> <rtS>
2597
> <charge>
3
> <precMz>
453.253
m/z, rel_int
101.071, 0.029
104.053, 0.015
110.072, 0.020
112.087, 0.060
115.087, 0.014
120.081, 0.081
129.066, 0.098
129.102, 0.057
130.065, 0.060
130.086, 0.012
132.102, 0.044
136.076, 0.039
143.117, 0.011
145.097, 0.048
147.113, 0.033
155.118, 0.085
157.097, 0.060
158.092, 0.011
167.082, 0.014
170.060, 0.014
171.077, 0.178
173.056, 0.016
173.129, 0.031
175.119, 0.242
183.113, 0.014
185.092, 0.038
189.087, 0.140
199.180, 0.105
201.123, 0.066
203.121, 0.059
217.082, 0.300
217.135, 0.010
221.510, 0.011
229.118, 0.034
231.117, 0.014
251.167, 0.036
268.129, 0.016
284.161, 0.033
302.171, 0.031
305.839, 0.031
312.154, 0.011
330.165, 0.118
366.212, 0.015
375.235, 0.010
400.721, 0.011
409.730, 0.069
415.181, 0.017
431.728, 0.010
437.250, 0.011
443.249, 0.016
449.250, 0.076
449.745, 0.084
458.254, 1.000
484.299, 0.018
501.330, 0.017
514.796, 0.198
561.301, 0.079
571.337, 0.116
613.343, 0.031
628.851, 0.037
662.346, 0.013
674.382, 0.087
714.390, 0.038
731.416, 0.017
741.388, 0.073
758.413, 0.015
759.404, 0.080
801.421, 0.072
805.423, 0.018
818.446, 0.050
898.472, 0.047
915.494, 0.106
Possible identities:
1) TDIIPSTEGIRR (confident)
Monoisotopic mass: 1356.7361 Da
Backbone bonds with an ion: 8 of 11
Protein's organism: Dreissena polymorpha
Observed mass: 1356.737 Da
Order not fixed by the main ion series: T7-E8, G9-R11
Peaks accounted for: [(458.254, "y(8)(2+)"), (217.082, "b(2)"), (175.119, "y(1)"), (514.796, "y(9)(2+)"), (189.087, "a(2)"), (330.165, "b(3)"), (571.337, "y(10)(2+)"), (915.494, "y(8)"), (449.745, "y(8)-NH3(2+)"), (449.250, "y(8)-H2O(2+)"), (801.421, "y(7)-NH3"), (409.730, "y(7)(2+)"), (201.123, "DI-CO internal"), (157.097, "PS-CO internal"), (112.087, "R-NH3 immonium"), (818.446, "y(7)"), (898.472, "y(8)-NH3"), (714.390, "y(6)-NH3"), (185.092, "PS internal"), (628.851, "y(11)(2+)"), (251.167, "y(4)(2+)"), (229.118, "DI internal"), (302.171, "a(3)"), (613.343, "y(5)-NH3"), (484.299, "y(4)-NH3"), (731.416, "y(6)"), (415.181, "PSTE internal"), (501.330, "y(4)"), (443.249, "b(4)"), (366.212, "y(6)(2+)"), (167.082, "PS-H2O internal"), (312.154, "b(3)-H2O"), (400.721, "y(7)-H2O(2+)"), (158.092, "y(1)-NH3")]

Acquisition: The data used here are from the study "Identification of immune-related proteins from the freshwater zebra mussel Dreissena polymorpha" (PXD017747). Sample from Dreissena polymorpha. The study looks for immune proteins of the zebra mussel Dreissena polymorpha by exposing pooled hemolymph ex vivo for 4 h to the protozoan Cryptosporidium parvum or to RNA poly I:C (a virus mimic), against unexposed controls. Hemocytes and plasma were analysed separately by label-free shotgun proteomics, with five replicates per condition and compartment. The protease used was trypsin. For these measurements the instrument was Q Exactive HF.